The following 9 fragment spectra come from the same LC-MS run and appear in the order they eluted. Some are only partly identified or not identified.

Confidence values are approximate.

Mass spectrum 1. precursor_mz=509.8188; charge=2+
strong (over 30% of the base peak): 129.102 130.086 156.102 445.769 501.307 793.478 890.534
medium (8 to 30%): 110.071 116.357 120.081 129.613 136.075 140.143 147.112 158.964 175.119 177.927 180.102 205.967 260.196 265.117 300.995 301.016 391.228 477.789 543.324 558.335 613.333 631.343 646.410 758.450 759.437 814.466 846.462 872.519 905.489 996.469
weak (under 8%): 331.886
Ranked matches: {"KPFK(lac)SVLK": "probable, 85%"}
Mods: lactylation on K4 | From protein: alanine transaminase (KUF71_019880, A0AAE1GW47)
Ion assignments: 120.081 -> F immonium | 129.102 -> y1-H2O | 130.086 -> y1-NH3 | 147.112 -> y1 | 260.196 -> y2 | 445.769 -> y7 2+ | 501.307 -> prec-NH3 2+ | 631.343 -> int PFK(lac)SV | 646.410 -> y5 | 759.437 -> b6 | 793.478 -> y6 | 872.519 -> b7 | 890.534 -> y7

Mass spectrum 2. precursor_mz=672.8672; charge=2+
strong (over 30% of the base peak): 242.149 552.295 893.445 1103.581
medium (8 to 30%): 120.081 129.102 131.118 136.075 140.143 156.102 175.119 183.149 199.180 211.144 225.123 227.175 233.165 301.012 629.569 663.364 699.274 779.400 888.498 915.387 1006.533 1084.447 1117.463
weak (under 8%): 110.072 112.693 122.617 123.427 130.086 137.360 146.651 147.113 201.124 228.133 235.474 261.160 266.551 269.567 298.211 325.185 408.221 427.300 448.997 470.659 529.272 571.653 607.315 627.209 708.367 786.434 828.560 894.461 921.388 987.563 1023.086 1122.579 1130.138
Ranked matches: {"LQPINANK(cm)NFK": "likely, 75%"}
Ion assignments: 120.081 -> F immonium | 129.102 -> y1-H2O | 130.086 -> y1-NH3 | 147.113 -> y1 | 183.149 -> int PI-CO | 211.144 -> int PI | 225.123 -> b2-NH3 | 228.133 -> int IN | 242.149 -> b2 | 325.185 -> int PIN | 408.221 -> y3 | 552.295 -> y9 2+ | 708.367 -> y5 | 779.400 -> y6 | 893.445 -> y7 | 1006.533 -> y8 | 1103.581 -> y9

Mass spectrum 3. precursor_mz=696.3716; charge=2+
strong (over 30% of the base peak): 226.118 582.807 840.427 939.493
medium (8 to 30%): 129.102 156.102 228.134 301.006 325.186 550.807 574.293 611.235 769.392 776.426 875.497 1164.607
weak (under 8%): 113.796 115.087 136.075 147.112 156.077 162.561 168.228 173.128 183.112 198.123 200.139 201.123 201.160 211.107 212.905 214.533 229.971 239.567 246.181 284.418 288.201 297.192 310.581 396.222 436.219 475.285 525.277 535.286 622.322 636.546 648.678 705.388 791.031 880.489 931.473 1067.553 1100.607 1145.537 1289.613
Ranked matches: {"LNPQVAFM(ox)K(lac)QK": "probable, 90%"}
Mods: oxidation on M8 and lactylation on K9
Ion assignments: 129.102 -> y1-H2O | 147.112 -> y1 | 198.123 -> int PQ-CO | 200.139 -> a2 | 211.107 -> b2-NH3 | 226.118 -> int PQ | 228.134 -> b2 | 297.192 -> a3 | 325.186 -> b3 | 396.222 -> int PQVA | 436.219 -> b4-NH3 | 475.285 -> y3 | 535.286 -> b5-NH3 | 550.807 -> y9-CH4SO 2+ | 574.293 -> y9-NH3 2+ | 582.807 -> y9 2+ | 622.322 -> y4 | 705.388 -> y5-CH4SO | 769.392 -> y5 | 776.426 -> y6-CH4SO | 840.427 -> y6 | 875.497 -> y7-CH4SO | 939.493 -> y7 | 1067.553 -> y8 | 1100.607 -> y9-CH4SO | 1164.607 -> y9

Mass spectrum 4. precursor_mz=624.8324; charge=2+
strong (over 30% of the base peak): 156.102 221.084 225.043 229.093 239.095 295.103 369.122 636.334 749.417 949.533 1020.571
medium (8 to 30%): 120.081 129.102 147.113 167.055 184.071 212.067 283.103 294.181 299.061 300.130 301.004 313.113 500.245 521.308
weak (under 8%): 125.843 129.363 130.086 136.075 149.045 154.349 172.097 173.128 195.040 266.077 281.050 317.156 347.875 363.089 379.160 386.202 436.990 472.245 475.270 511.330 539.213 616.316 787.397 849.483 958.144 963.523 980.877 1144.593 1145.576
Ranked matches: {"NNAK(lac)IDGGLFK": "probable, 90%"}
Mods: lactylation on K4 | From protein: Bifunctional purine biosynthesis protein ATIC (LOC113208865, A0A6J1SLR2)
Ion assignments: 120.081 -> F immonium | 129.102 -> y1-H2O | 130.086 -> y1-NH3 | 147.113 -> y1 | 212.067 -> b2-NH3 | 229.093 -> b2 | 283.103 -> b3-NH3 | 294.181 -> y2 | 300.130 -> b3 | 386.202 -> int NAK(lac) | 475.270 -> y8 2+ | 500.245 -> b4 | 521.308 -> y5 | 616.316 -> prec-NH3 2+ | 636.334 -> y6 | 749.417 -> y7 | 949.533 -> y8 | 1020.571 -> y9

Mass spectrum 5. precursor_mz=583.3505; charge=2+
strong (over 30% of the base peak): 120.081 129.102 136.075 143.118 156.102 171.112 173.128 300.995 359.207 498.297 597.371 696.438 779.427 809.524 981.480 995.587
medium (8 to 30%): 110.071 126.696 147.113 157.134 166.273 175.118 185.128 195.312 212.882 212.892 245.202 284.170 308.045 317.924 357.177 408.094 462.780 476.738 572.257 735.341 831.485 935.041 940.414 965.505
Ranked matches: {"GLADIVK(lac)LHK": "probable, 90%"}
Mods: lactylation on K7
Ion assignments: 110.071 -> H immonium | 129.102 -> y1-H2O | 143.118 -> a2 | 147.113 -> y1 | 171.112 -> b2 | 284.170 -> y2 | 357.177 -> b4 | 462.780 -> y7 2+ | 498.297 -> y8 2+ | 597.371 -> y4 | 696.438 -> y5 | 809.524 -> y6 | 995.587 -> y8

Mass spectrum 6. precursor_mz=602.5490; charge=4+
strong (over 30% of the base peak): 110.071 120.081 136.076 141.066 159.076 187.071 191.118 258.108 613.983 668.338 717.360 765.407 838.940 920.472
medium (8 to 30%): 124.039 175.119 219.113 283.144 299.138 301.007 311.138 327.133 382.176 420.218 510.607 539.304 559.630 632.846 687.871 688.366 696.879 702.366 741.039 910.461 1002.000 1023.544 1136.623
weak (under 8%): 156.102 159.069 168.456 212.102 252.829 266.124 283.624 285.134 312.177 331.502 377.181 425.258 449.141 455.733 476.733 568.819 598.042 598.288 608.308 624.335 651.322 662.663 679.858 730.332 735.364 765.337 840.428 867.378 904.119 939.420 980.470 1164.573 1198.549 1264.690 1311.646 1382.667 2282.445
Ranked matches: {"DAAQIPNTVNATADIHFTYSTR selected as M+1": "possible, 40%"}
Ion assignments: 110.071 -> H immonium | 120.081 -> F immonium | 136.076 -> Y immonium | 159.076 -> a2 | 175.119 -> y1 | 187.071 -> b2 | 258.108 -> b3 | 598.042 -> prec-NH3 4+ | 598.288 -> prec-NH3 4+ iso1 | 910.461 -> b9 | 1002.000 -> y18-H2O 2+

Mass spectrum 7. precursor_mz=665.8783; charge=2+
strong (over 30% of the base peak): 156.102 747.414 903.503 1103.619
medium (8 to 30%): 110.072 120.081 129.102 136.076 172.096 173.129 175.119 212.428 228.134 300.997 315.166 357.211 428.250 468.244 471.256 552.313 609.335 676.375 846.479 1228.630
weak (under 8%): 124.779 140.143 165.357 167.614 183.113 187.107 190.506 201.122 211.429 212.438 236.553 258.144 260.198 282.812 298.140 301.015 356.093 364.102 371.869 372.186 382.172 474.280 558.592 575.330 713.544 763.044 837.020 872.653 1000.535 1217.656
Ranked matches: {"INK(lac)GVATTWLR": "probable, 90%"}
Mods: lactylation on K3
Ion assignments: 175.119 -> y1 | 228.134 -> b2 | 258.144 -> int K(lac)G | 315.166 -> int NK(lac) | 357.211 -> int K(lac)GV | 372.186 -> int NK(lac)G | 428.250 -> b3 | 468.244 -> b4-NH3 | 471.256 -> int NK(lac)GV | 474.280 -> y3 | 552.313 -> y9 2+ | 575.330 -> y4 | 609.335 -> y10 2+ | 676.375 -> y5 | 747.414 -> y6 | 846.479 -> y7 | 903.503 -> y8 | 1103.619 -> y9 | 1217.656 -> y10

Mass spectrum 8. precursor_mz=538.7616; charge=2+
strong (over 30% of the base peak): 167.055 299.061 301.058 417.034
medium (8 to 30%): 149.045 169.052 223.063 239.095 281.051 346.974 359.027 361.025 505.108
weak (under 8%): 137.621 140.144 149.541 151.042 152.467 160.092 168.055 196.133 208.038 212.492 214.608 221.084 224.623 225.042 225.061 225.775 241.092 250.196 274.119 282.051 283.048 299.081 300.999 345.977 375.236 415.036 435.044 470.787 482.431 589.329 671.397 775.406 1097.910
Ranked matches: {"DWWVDK(lac)R": "possible, 40%"}
Ion assignments: 274.119 -> a2 | 375.236 -> y2 | 589.329 -> y4 | 775.406 -> y5

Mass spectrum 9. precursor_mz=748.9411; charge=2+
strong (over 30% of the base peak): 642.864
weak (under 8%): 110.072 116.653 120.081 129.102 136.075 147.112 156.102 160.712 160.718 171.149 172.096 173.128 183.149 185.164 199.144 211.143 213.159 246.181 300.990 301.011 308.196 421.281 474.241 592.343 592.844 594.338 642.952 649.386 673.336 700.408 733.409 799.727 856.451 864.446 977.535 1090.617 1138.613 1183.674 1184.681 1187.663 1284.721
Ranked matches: {"IVPPILMETGK(lac)VK": "probable, 85%"}
Mods: lactylation on K11 | From protein: Citrate synthase (LOC113204726, A0A6J1S3K9)
Ion assignments: 129.102 -> y1-H2O | 147.112 -> y1 | 183.149 -> int PI-CO | 185.164 -> a2 | 211.143 -> int PI | 213.159 -> b2 | 246.181 -> y2 | 308.196 -> int PPI | 421.281 -> int PPIL | 594.338 -> y10 2+ | 642.864 -> y11 2+ | 733.409 -> y6 | 864.446 -> y7 | 977.535 -> y8 | 1090.617 -> y9 | 1187.663 -> y10 | 1284.721 -> y11

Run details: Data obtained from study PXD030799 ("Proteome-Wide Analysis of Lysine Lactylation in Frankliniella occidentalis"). The biological material was derived from Frankliniella sp. BIOUG14947-G11. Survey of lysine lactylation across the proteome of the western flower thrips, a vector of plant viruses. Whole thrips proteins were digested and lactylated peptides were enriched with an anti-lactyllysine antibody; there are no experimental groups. The sample: material: whole insect; extract: anti-lactyllysine immunoaffinity enrichment. Proteolytic enzyme: trypsin. Instrument = Q Exactive HF; fragmentation = HCD.